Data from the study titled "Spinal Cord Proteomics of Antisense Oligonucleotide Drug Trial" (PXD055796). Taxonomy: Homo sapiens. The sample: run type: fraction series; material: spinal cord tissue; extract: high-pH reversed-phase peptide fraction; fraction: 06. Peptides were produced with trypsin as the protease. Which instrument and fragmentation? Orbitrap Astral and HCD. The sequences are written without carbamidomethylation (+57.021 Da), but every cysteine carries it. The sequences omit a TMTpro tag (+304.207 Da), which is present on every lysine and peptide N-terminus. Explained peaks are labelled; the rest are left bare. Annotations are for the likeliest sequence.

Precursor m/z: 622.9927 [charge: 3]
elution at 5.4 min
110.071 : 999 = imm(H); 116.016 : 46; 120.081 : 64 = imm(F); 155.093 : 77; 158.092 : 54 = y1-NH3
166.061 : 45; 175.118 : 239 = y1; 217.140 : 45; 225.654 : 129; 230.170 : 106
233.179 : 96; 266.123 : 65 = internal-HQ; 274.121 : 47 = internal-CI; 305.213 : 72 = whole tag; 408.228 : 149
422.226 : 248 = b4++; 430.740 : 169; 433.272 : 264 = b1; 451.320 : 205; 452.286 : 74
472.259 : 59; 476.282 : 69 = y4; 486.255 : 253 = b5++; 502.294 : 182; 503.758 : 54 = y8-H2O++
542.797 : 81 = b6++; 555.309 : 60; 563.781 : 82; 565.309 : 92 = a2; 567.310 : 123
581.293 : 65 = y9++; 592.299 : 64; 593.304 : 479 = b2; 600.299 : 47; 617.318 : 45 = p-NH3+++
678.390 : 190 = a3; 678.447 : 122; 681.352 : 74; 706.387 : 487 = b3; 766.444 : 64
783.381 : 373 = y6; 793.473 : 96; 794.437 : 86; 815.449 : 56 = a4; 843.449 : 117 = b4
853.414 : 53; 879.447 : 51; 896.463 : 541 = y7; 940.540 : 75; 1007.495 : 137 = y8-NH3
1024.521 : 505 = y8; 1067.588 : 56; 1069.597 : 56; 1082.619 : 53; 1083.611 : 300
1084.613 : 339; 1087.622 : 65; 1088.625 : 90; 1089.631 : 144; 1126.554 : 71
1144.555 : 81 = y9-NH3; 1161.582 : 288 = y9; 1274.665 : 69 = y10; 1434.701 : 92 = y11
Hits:
1. QCIHQLCFTSLR | confident, 99%
Modified residues: only the fixed ones
Theoretical neutral mass: 1865.9565 Da
Precursor mass error: -0.1 ppm
Cleavages seen: 8 of 11
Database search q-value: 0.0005
From protein: Microfibrillar-associated protein 5 (MFAP5, Q13361)
Residues: 103-114
Precursor neutral mass: 1865.956 Da